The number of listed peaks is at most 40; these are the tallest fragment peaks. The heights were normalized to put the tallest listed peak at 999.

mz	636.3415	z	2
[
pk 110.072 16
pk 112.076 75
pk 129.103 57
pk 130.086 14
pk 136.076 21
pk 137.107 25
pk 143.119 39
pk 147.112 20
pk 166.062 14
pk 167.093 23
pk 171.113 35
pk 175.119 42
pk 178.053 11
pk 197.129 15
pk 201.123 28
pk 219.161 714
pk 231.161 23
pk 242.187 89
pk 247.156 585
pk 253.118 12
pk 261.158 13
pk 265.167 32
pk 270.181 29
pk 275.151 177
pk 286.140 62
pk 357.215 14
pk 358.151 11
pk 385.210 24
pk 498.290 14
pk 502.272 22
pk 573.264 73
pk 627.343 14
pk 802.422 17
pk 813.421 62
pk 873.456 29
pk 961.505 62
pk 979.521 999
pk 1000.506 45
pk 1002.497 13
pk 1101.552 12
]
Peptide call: VADIALH[Carbamidomethyl]YANK (35%)
Neutral mass: 1270.668 Da
Annotated peaks: 286.140 [b3]; 129.103 [y1-H2O]; 143.119 [a2]; 171.113 [b2]; 873.456 [y7]; 136.076 [Imm-Y]; 147.112 [y1]; 802.422 [y6]; 110.072 [Imm-H]; 130.086 [y1-NH3]; 627.343 [p-H2O²⁺]; 261.158 [y2]; 1101.552 [y9]

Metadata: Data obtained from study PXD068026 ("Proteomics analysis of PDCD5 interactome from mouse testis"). The sample analysed here came from Mus musculus. The study identifies proteins that interact with PDCD5 in mouse testis. PDCD5 was immunoprecipitated from wild type mouse testis and the co-purified proteins were identified by LC-MS/MS. Recorded for this sample: material: testis; genotype: wild type; extract: PDCD5 immunoprecipitate. Digestion was done with trypsin. The experiment used Q Exactive Plus as its mass spectrometer. The peak lists were processed by MaxQuant, which moves fragments of known charge to their 1+ m/z.